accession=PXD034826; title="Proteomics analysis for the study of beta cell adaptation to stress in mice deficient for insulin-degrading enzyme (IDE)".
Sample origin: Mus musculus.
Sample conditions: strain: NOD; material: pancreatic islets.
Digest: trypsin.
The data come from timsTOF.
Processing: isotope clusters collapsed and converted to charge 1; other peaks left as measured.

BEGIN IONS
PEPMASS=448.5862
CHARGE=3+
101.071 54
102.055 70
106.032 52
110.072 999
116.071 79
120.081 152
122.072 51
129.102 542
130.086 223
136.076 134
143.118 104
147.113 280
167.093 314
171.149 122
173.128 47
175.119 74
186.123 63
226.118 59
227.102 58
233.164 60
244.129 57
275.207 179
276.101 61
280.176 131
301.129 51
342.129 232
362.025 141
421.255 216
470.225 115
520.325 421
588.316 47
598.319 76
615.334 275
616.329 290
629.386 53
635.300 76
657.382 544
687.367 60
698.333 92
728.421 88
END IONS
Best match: [+57.0215]-HLLVHAPEDKK - moderate, 70%; or something else - very weak, 30%
Fragment annotation:
102.055: imm(E)
110.072: imm(H)
129.102: y1-H2O+
130.086: y1-NH3+
147.113: y1+
167.093: a1+
227.102: int(PE)
244.129: int(DK)
275.207: y2+
280.176: a2+
342.129: int(PED)
421.255: b3+
470.225: int(PEDK)
520.325: b4+
598.319: y5-H2O+
616.329: y5+
629.386: a5+
657.382: b5+
687.367: y6+
728.421: b6+